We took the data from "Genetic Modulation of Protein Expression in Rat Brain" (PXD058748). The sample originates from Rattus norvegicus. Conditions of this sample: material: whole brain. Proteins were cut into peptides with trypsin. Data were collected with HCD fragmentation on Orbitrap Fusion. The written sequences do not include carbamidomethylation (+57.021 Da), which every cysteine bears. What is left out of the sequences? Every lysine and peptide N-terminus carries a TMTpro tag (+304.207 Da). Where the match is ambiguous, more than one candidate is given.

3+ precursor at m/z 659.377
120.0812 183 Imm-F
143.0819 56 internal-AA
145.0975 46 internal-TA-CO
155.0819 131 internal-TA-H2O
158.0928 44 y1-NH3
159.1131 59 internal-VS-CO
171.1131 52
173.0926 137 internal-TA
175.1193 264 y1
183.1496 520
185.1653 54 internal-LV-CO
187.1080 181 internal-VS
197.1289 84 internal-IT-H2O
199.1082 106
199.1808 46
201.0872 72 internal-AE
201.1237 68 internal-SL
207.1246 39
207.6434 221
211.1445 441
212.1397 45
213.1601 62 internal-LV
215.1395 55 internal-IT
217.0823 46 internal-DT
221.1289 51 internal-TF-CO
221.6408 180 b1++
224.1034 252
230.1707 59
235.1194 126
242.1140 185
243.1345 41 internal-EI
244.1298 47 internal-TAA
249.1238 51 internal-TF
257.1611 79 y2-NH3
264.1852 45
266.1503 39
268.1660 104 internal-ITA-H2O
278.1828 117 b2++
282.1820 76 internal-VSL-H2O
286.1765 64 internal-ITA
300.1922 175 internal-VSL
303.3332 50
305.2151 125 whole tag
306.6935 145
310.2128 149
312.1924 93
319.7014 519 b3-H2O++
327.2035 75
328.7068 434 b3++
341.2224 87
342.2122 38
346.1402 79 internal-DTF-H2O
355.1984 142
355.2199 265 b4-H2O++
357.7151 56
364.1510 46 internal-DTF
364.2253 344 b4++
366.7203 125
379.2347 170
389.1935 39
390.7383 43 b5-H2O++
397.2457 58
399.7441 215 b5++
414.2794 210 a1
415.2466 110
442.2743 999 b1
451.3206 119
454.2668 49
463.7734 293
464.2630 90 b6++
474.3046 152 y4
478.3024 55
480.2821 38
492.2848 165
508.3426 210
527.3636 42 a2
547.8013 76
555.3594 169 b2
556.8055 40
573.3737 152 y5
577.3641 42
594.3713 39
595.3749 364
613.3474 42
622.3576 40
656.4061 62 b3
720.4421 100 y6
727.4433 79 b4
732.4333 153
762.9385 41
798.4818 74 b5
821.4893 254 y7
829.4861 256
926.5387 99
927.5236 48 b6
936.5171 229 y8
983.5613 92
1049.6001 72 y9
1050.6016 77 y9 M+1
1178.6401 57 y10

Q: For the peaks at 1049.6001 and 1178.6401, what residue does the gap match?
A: Between the peaks lies a gap of 129.0400, matching glutamate (E), for which the residue mass is 129.0426.

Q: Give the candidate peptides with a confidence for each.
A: HITAAEIDTFVSLVR
Est. probability: 0.99

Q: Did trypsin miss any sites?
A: None.

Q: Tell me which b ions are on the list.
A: b1, b2, b3, b4, b5 and b6.